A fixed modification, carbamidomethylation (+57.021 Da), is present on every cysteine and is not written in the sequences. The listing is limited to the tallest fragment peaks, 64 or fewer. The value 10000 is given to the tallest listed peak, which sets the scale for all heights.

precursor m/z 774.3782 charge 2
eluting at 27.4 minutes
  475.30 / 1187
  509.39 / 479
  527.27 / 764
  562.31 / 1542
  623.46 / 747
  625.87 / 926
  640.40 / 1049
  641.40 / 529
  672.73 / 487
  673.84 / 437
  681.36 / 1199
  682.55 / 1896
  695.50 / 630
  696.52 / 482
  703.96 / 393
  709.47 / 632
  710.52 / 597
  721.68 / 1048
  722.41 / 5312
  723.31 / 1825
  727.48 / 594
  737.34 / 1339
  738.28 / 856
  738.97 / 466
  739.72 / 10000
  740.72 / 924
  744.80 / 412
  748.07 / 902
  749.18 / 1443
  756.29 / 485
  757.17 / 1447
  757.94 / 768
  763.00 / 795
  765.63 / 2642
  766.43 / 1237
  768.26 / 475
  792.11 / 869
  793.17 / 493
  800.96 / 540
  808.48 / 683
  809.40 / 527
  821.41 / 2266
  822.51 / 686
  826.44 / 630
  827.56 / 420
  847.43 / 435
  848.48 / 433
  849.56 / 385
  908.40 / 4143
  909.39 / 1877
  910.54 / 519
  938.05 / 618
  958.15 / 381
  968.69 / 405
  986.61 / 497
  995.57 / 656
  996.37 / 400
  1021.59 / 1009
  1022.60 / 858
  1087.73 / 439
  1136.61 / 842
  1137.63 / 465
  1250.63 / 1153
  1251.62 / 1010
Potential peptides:
* ALINDLSVCSGQDR, probability 99%
Modifications: only the fixed ones; Elemental formula: C62H106N20O24S; Theoretical neutral mass: 1546.7410 Da; Mass error: +0.6 ppm; Intensity explained: 51%
Peak assignments: y6 722.41; y8 908.40; prec-H2O 2+ 765.63; y7 821.41; y12 2+ 682.55; y8 M+1 909.39; y6 M+1 723.31; y5 562.31; y4 475.30; y11 1250.63; b6 640.40; y11 M+1 1251.62; y9 1021.59; y11 2+ 625.87; y10 1136.61; b5 527.27; b6-NH3 623.46; y7 M+1 822.51; b8-H2O 808.48; b7-H2O 709.47; b8 826.44; b7 727.48; b6 M+1 641.40; b9 986.61; b5-H2O 509.39; y13 2+ 738.97; y10 M+1 1137.63; b8 M+1 827.56

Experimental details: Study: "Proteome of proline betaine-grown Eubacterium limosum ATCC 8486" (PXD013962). In terms of species, the sample is from Eubacterium limosum. Recorded for this sample: strain: ATCC 8486; material: cells; medium: defined medium with 50 mM proline betaine; treatment: growth substrate proline betaine. Enzymatic digestion was performed using trypsin. The measurements were made on Orbitrap Fusion. Fragment m/z values are accurate only to about 0.5.